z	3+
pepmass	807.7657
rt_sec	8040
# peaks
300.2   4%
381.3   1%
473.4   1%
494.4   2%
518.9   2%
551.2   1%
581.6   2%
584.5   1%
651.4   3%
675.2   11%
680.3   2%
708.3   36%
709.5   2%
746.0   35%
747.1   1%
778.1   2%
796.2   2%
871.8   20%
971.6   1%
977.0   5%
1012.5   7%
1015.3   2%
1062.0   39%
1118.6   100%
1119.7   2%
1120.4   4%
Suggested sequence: (tmt)-GGAFNSC(cam)LMGC(cam)K(tmt)PIAVLPA (fairly confident)
Chemical formula: C101[13C]8H179N25[15N]2O28S3
Mass error: -1.3 ppm
Intensity explained: 66%
Bond coverage: 6 of 18
Source protein: Trehalase (PAPYR_6111, A0ABQ8UFV5)
Protein positions: 716-734
Protein's organism: Paratrimastix pyriformis
Neutral mass: 2420.275 Da
Specificity: one end was not made by the enzyme
Residues whose order the peaks leave open: G1-L8, M9-K12, P13-I14, P18-A19
Labelled peaks: 300.2 = y3, 518.9 = b8 2+, 675.2 = b15 3+, 871.8 = b12 2+, 977.0 = b14 2+, 1012.5 = b15 2+, 1062.0 = b16 2+, 1118.6 = b17 2+

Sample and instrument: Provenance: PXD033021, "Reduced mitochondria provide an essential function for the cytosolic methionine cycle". Organism(s): Paratrimastix pyriformis. Sample conditions: material: cells; tmt channels: differential centrifugation subcellular fractions (LOPIT). Cleaved with trypsin. Peptides were fragmented with CID and the spectra were recorded on Orbitrap Fusion. MS2 resolution: low (0.5 m/z tolerance).